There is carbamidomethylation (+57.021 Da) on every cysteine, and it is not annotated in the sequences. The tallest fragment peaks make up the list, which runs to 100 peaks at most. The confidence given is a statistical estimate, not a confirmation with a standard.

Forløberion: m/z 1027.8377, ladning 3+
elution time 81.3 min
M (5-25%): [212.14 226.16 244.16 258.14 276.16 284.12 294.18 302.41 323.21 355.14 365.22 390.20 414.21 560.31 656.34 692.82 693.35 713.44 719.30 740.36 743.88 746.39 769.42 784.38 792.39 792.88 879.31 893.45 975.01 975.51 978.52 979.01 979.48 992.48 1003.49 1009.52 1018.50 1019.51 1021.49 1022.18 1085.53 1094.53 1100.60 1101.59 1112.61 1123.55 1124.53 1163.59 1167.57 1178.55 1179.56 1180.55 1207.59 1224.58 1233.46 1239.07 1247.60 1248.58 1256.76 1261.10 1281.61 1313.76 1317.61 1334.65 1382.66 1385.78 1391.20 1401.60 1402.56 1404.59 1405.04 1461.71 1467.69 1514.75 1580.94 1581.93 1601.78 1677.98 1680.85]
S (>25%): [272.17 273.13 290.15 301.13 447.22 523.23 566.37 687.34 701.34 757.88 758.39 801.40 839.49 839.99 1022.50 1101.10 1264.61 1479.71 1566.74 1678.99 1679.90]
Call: NWIQYK[Trimethyl]EGFGHLSPTGTTEFWLGNEK
Estimated confidence: likely, 80%
Competing matches: none in contention
Identified fragments: y(2)-H2O at 258.14, a(2) at 273.13, y(2) at 276.16, b(2) at 301.13, y(3) at 390.20, b(3) at 414.21, y(4) at 447.22, y(5) at 560.31, y(13)^2+ at 740.36, y(6) at 746.39, b(12)^2+ at 758.39, y(7) at 893.45, y(8) at 1022.50, y(9) at 1123.55, y(10) at 1224.58, y(11) at 1281.61, y(23)^2+ at 1334.65, y(12) at 1382.66, y(24)^2+ at 1391.20, y(13)-H2O at 1461.71, y(13) at 1479.71, y(14) at 1566.74

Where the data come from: The sample was prepared from Homo sapiens. Protease: trypsin. Instrument of acquisition: Q Exactive HF.